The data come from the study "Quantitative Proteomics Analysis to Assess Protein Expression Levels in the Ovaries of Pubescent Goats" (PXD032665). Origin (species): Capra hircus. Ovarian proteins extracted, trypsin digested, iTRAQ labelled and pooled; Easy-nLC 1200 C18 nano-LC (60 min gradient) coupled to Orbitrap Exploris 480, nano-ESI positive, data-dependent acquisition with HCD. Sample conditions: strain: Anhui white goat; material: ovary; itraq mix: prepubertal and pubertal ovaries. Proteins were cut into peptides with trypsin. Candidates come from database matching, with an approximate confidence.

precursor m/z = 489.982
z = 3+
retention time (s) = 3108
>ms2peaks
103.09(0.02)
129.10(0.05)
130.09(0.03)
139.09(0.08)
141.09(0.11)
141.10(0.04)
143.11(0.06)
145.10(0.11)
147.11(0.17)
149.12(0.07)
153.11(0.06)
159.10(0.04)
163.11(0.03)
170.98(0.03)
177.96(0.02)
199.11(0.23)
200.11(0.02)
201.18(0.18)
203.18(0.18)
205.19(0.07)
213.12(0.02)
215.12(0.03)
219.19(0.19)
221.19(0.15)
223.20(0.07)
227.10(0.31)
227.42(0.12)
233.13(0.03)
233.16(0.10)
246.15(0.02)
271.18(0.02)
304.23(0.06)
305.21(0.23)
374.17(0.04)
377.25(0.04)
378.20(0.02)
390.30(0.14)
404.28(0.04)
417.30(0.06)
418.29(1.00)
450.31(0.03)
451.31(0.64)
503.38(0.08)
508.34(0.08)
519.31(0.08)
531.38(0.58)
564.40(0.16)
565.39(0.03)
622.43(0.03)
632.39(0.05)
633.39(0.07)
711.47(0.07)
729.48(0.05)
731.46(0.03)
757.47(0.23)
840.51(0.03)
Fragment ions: 199.11 int. PE-CO | 200.11 int. PE-CO 13C | 227.10 int. PE | 305.21 intact tag | 374.17 int. PEF | 390.30 a1 | 418.29 b1 | 451.31 y1 | 503.38 a2 | 531.38 b2 | 564.40 y2 | 711.47 y3 | 757.47 b4 | 840.51 y4
Rank 1: [+304.2054]-ILPEFIK[+304.2054]
Reliability: almost certain, 99%
Close rivals: none
Molecular formula: C57[13C]14H118N14[15N]2O16; Matched intensity: 57%; Backbone bonds with an ion: 6 of 6; Precursor neutral mass: 1466.924 Da; Residues whose order the peaks leave open: none